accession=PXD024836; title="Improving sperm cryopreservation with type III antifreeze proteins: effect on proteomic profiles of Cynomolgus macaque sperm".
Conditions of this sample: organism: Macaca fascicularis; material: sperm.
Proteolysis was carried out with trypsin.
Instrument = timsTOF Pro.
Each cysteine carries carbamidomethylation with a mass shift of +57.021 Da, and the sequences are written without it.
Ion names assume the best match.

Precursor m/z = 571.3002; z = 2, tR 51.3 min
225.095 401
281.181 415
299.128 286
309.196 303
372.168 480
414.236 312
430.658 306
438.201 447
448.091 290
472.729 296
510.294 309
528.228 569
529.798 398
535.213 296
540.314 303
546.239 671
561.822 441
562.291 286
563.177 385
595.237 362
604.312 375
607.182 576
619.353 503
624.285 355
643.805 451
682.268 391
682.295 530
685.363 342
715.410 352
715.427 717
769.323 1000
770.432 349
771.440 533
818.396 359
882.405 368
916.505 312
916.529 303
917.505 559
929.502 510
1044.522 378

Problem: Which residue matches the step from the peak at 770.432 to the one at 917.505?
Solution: Measured gap 147.073 versus residue mass 147.068: a match to phenylalanine (F).

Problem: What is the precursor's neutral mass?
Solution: The value is 1140.586 Da, the product of (m/z − 1.00728) and 2.

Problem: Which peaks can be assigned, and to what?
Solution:
| m/z | ion |
|---|---|
| 770.432 | y6 |
| 917.505 | y7 +F |
| 225.095 | b2 +SH |
| 372.168 | b3 +F |
| 682.295 | b5 +YF |
| 769.323 | b6 +S |
| 882.405 | b7 +I |
| 562.291 | prec-H2O²⁺ |

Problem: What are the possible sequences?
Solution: SHFYFSIIK
Chance of being right: 0.98

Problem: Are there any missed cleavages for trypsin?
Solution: None present.